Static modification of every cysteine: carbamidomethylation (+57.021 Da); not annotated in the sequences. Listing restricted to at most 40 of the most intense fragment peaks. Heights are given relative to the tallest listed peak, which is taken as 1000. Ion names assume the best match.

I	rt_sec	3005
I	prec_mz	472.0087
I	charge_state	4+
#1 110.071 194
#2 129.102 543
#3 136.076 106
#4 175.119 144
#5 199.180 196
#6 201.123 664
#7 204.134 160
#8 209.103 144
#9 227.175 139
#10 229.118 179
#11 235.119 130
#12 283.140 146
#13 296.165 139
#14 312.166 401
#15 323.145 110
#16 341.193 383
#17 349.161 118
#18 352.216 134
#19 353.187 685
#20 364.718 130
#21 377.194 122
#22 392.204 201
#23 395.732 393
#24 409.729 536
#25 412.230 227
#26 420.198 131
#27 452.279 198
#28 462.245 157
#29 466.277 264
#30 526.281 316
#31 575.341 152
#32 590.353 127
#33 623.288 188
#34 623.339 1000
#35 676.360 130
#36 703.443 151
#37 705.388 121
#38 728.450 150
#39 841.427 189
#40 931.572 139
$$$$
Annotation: 110.071 Imm-H | 129.102 y_1-H2O | 199.180 internal IL-CO | 201.123 a_2 | 204.134 y_2 | 209.103 internal AH | 227.175 internal IL | 229.118 b_2 | 235.119 internal PH | 283.140 internal PNA | 296.165 b_5++ | 312.166 y_6++ | 323.145 internal NAH | 341.193 y_3 | 349.161 internal PHN | 353.187 b_6++ | 409.729 b_7++ | 412.230 y_4 | 420.198 internal PNAH | 462.245 internal PHNI | 623.339 b_11-NH3++
Top hit: DLKPHNILISMPNAHGK [high]
Modifications: none; Formula: C83H137N25O23S; Theoretical neutral mass: 1884.0040 Da; Mass error: +0.9 ppm; Bonds covered: 8 of 16; Protein match: Serine/threonine-protein kinase/endoribonuclease IRE1 (ERN1, O75460); Residues: 688-704; Organism: Homo sapiens

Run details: Sample species: Homo sapiens. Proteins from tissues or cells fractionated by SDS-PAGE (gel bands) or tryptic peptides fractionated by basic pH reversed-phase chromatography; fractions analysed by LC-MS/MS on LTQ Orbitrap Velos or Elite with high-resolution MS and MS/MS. Conditions of this sample: clinical group: histologically normal; time: adult; material: adrenal gland; extract: SDS-PAGE gel protein fractionation; method: gel fractionation, LTQ Orbitrap Elite; fraction: 07. The digest was prepared with trypsin. The fragments were produced by HCD.